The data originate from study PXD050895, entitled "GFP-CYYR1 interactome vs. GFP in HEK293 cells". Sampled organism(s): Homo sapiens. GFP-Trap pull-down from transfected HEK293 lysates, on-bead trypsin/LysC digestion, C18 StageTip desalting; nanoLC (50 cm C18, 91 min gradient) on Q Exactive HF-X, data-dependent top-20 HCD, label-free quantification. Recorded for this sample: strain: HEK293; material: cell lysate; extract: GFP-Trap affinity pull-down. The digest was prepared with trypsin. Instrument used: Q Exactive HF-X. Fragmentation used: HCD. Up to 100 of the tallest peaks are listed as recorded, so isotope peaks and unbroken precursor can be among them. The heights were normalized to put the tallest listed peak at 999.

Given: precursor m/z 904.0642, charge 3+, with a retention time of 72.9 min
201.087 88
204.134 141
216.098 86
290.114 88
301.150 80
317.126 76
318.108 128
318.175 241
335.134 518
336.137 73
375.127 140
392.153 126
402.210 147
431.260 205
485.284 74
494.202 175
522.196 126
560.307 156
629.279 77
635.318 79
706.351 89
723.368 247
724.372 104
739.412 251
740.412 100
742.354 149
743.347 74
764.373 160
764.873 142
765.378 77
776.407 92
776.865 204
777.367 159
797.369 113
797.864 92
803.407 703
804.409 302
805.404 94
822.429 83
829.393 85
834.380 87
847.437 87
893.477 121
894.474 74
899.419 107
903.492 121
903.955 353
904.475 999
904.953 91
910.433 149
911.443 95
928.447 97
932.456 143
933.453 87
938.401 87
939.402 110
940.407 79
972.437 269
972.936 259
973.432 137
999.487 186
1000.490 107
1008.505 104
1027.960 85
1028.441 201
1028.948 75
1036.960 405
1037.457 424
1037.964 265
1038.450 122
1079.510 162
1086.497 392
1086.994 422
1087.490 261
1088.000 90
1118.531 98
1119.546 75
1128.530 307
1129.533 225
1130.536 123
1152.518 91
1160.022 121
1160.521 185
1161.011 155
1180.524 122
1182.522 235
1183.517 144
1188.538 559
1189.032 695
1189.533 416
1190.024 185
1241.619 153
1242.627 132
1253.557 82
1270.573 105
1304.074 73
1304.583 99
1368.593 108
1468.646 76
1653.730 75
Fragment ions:
204.134 y2
301.150 y3-NH3
317.126 b3-H2O
318.108 b3-NH3
318.175 y3
335.134 b3
336.137 b3 isotope
375.127 b4-NH3
392.153 b4
431.260 y4
522.196 b5-NH3
560.307 y5
706.351 y6-NH3
723.368 y6
724.372 y6 isotope
776.865 y14²⁺
777.367 y14²⁺ isotope
822.429 y7
834.380 y15²⁺
893.477 y8
894.474 y8 isotope
972.437 y17²⁺
972.936 y17²⁺ isotope
973.432 y17²⁺ 2nd isotope
1008.505 y9
1027.960 y18-H2O²⁺
1028.441 y18-NH3²⁺
1028.948 y18-NH3²⁺ isotope
1036.960 y18²⁺
1037.457 y18²⁺ isotope
1037.964 y18²⁺ 2nd isotope
1086.497 y19²⁺
1086.994 y19²⁺ isotope
1087.490 y19²⁺ 2nd isotope
1088.000 y19²⁺ 3rd isotope
1160.022 y20²⁺
1160.521 y20²⁺ isotope
1188.538 y21²⁺
1189.032 y21²⁺ isotope
1189.533 y21²⁺ 2nd isotope
1190.024 y21²⁺ 3rd isotope
Possible identities:
  NGYGFVEFEDSRDADDAVYELNGK: 0.99
Calculated monoisotopic mass: 2709.1831 Da; Precursor error: -4.5 ppm; Bond coverage: 15 of 23; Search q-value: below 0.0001; Protein: Serine/arginine-rich splicing factor 6 (SRSF6, Q13247); Species: Homo sapiens; Order not fixed by the main ion series: N1-Y3, F8-E9, S11-D15, G23-K24
Probable co-eluting peptide: AYHEQLSVAEITNACFEPANQM(+15.99)VK [z=3] - y5 635.318, b6 742.354, y7 803.407, b8 928.447, y8 932.456, b9 999.487, b10 1128.530, y10 1182.522, b11 1241.619